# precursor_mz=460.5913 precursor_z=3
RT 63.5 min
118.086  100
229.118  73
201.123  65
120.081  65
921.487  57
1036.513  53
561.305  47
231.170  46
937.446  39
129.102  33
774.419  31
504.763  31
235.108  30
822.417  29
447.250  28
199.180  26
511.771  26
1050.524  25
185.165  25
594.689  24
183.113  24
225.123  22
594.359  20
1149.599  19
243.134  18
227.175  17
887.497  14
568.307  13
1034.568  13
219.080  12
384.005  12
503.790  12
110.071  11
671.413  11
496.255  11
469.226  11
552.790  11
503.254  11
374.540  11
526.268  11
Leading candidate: LDFCKSKDIVLV, probability 99%
Mods: none; Theoretical neutral mass: 1378.7530 Da; Precursor mass error: -0.7 ppm; Intensity explained: 42%; Neutral mass: 1378.752 Da; Order taken from the database: L1-D2, F3-K7
Labelled peaks:
118.086: y(1) +V
231.170: y(2) +L
229.118: b(2) +LD
822.417: b(7)
937.446: b(8) +D
469.226: b(8)²⁺
1050.524: b(9) +I
1149.599: b(10) +V
201.123: a(2)
120.081: imm(F)

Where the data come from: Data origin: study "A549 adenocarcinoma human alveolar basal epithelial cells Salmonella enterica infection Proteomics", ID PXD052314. The study's record names Escherichia coli and Homo sapiens. The sample: strain: A549; material: cells. Protease digestion: not performed. The peptide ions were fragmented by HCD; the mass spectrometer was Orbitrap Exploris 480.